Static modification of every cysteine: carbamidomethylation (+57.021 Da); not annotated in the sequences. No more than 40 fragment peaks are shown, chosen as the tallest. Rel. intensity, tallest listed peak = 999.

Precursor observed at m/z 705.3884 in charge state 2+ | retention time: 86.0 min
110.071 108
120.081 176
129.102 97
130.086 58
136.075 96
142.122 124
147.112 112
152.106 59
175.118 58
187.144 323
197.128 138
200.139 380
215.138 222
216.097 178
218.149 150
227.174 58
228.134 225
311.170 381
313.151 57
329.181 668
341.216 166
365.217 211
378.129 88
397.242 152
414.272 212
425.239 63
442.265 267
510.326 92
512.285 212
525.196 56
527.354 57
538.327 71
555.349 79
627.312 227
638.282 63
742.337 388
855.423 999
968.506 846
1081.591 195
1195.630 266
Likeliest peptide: LTNLLLDDFFAK, 99%
PTMs: none
Explained intensity: 90%
Backbone bonds with an ion: 10 of 11
Source protein: 6-phosphogluconate dehydrogenase, decarboxylating (100120510, A0A7M7GBH5)
Position in protein: 385-396
Taxon: Nasonia vitripennis
Precursor neutral mass: 1408.762 Da
Fragment assignments:
120.08	imm(F)
129.10	y1-H2O
130.09	y1-NH3
147.11	y1
187.14	a2
197.13	b2-H2O
200.14	y2-H2O
215.14	b2
216.10	internal TN
218.15	y2
227.17	internal LL
228.13	internal NL
311.17	b3-H2O
329.18	b3
341.22	internal NLL
365.22	y3
378.13	internal DDF
414.27	a4
425.24	b4-NH3
442.27	b4
512.29	y4
525.20	internal DDFF
527.35	a5
538.33	b5-NH3
555.35	b5
627.31	y5
742.34	y6
855.42	y7
968.51	y8
1081.59	y9
1195.63	y10

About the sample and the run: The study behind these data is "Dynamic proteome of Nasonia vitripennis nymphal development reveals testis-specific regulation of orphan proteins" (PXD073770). The material is from Nasonia vitripennis. Digest: trypsin. The instrument used was Q Exactive HF.